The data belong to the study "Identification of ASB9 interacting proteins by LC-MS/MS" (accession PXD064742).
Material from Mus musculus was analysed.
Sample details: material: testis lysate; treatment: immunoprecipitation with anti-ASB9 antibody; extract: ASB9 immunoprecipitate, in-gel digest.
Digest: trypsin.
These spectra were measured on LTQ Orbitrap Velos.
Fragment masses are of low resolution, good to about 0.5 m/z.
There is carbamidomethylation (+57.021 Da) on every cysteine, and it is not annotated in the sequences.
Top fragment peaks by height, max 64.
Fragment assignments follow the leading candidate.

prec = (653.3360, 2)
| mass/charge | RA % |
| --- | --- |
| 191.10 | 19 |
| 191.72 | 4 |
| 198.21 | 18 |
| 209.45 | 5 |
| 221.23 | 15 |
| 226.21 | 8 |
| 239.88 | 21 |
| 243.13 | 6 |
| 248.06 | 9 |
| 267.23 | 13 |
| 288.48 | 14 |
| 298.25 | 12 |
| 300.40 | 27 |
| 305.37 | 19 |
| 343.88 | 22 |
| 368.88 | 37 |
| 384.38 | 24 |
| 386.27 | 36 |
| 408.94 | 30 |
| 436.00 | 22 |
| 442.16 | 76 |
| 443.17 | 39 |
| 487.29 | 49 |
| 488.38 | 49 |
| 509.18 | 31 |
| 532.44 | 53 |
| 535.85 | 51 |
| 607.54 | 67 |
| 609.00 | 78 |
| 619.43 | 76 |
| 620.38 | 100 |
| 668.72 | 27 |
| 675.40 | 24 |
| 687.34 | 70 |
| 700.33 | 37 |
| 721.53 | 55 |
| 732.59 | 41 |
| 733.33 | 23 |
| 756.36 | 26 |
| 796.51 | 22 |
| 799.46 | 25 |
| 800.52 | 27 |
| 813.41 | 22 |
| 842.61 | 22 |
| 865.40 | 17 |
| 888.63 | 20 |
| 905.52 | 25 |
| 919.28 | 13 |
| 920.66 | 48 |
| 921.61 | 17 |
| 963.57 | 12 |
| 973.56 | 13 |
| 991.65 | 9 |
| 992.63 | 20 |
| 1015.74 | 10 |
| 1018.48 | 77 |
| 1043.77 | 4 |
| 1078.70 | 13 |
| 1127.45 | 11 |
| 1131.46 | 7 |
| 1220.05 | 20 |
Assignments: 288.48: y2 | 298.25: b3-NH3 | 384.38: y3-NH3 | 386.27: b4 | 532.44: y4 | 619.43: y5 | 687.34: b7 | 732.59: y6 | 756.36: b8-H2O | 905.52: b9 | 920.66: y8 | 921.61: y8 13C | 973.56: y9-H2O | 991.65: y9 | 1018.48: b10 | 1131.46: b11
Best hit: [+42.0106]-GSQAGMLSMLLR (confidence 0.50); [+42.0106]-GSQAGMLSMILR (confidence 0.50)
The sequence fits with Ile and with Leu.